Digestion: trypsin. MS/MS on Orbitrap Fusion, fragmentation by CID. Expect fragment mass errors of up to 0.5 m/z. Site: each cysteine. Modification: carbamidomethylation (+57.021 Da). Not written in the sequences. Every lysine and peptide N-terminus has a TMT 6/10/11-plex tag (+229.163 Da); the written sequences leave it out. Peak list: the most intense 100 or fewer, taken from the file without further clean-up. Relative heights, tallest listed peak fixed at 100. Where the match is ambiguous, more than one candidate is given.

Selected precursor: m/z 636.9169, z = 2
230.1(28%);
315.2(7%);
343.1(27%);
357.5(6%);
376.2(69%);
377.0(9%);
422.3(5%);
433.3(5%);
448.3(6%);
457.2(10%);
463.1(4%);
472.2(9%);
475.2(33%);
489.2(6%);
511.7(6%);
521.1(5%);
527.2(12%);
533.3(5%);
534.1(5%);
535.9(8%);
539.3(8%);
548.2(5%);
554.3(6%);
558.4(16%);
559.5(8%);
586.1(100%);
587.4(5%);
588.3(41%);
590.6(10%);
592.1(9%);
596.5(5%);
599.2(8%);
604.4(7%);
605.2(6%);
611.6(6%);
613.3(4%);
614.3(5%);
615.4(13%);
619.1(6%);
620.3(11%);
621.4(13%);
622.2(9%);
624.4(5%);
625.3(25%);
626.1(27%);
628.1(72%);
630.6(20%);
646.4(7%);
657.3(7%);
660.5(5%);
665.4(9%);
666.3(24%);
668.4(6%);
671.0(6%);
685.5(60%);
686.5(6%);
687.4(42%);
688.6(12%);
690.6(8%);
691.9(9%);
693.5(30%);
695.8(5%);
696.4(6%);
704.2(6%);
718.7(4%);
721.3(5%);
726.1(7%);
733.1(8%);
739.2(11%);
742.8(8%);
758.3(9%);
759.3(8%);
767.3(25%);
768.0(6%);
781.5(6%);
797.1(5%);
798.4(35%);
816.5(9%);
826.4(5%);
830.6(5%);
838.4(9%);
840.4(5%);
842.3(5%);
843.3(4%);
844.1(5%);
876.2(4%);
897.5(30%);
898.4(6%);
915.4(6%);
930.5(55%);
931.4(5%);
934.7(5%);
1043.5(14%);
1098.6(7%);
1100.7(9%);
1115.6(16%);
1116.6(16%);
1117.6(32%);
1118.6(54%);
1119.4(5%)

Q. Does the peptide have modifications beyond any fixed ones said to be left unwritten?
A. Nope.

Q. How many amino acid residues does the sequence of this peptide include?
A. 7 amino acid residues.

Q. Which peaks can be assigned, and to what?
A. 376.2 -> y1 +K, 475.2 -> y2 +V, 588.3 -> y3 +L, 687.4 -> y4 +V, 816.5 -> y5 +E, 930.5 -> y6 +N, 343.1 -> b1 +L, 457.2 -> b2 +N, 586.1 -> b3 +E, 798.4 -> b5 +VL, 897.5 -> b6 +V, 315.2 -> a1, 558.4 -> a3, 657.3 -> a4, 628.1 -> precursor-18^2, 377.0 -> y1 isotope, 898.4 -> b6 isotope, 931.4 -> y6 isotope

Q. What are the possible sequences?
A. LNEVLVK (prob. 85%); or LNEVIVK (prob. 10%)
These differ only by I and L, which have the same mass.

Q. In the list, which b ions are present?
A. b1, b2, b3, b5 and b6.

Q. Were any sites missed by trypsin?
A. Count: 0.

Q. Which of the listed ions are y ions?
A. y1, y2, y3, y4, y5 and y6.